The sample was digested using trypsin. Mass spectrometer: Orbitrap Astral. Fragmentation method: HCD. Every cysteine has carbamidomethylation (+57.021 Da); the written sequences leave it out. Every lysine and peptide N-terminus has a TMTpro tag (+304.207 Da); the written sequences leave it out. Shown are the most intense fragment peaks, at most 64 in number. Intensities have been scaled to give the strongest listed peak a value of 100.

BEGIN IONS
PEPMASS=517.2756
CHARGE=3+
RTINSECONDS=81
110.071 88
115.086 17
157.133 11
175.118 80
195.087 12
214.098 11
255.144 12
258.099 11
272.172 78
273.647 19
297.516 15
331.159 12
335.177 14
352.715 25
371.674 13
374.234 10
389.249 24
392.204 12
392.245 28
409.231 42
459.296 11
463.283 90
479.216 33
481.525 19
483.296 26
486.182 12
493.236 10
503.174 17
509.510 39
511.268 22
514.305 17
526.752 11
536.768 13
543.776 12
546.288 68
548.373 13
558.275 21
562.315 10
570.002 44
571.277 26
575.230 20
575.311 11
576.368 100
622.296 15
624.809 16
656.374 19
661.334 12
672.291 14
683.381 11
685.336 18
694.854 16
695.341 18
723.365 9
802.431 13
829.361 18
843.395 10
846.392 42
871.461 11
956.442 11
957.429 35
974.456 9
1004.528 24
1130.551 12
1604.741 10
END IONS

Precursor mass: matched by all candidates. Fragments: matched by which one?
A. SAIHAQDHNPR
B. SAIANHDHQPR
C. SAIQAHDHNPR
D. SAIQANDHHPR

(D)

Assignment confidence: secure
Assignments: 576.368 [b3], 463.283 [b2], 110.071 [imm. H], 175.118 [y1], 272.172 [y2], 546.288 [y4], 409.231 [y3], 846.392 [y7], 957.429 [y8-NH3], 479.216 [y8-NH3++], 392.245 [b1], 571.277 [y10-NH3++], 1004.528 [b7], 511.268 [prec-H2O+++], 273.647 [y4++], 829.361 [y7-NH3], 548.373 [a3], 255.144 [y2-NH3], 392.204 [y3-NH3], 331.159 [y5++], 956.442 [y8-H2O], 974.456 [y8]